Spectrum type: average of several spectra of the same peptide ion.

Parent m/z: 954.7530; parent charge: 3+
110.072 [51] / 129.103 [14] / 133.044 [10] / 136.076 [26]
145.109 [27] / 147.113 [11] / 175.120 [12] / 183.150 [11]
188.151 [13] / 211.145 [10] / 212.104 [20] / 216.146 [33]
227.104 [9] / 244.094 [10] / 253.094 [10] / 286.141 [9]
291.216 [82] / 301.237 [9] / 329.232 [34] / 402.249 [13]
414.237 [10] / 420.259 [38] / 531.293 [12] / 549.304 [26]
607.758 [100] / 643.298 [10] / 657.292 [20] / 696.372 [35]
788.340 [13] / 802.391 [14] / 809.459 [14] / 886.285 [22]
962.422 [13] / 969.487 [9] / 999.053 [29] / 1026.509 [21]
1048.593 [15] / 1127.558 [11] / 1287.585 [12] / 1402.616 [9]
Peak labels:
y1 +K[iTRAQ4plex]: 291.216
y2 +E: 420.259
y3 +E: 549.304
y4 +F: 696.372
y5 +L: 809.459
y6 +C[Carbamidomethyl]: 969.487
y7 +G: 1026.509
y8 +T: 1127.558
y9 +C[Carbamidomethyl]: 1287.585
y10 +D: 1402.616
b1 +[iTRAQ4plex]-A: 216.146
b2 +L: 329.232
b6: 802.391
b7 +C[Carbamidomethyl]: 962.422
b9 2+ +HD: 607.758
b10 2+ +V: 657.292
b12 2+ +FD: 788.340
y2-H2O: 402.249
y3-H2O: 531.293
a1: 188.151
a2: 301.237
int. LP-CO: 183.150
int. LP: 211.145
int. HD: 253.094
imm(H): 110.072
imm(C(cam)): 133.044
tag ion: 145.109
Candidate: [iTRAQ4plex]-ALPC[Carbamidomethyl]SEC[Carbamidomethyl]HDVFDC[Carbamidomethyl]TGC[Carbamidomethyl]LFEEK[iTRAQ4plex] (confidence 0.99)
Modified residues: an iTRAQ 4-plex tag on the N-terminus, carbamidomethylation on C4, carbamidomethylation on C7, carbamidomethylation on C13, carbamidomethylation on C16 and an iTRAQ 4-plex tag on K21 | Molecular formula: C115[13C]6H184N30[15N]2O40S4 | Matched intensity: 77% | Bond coverage: 16 of 20 | From protein: Plasmepsin X (PMX, Q8IAS0) | Protein positions: 36-56 | Stretches of unproven order: P3-E6, H8-D9

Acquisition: Sample from Plasmodium falciparum. Ion dissociation was performed by HCD.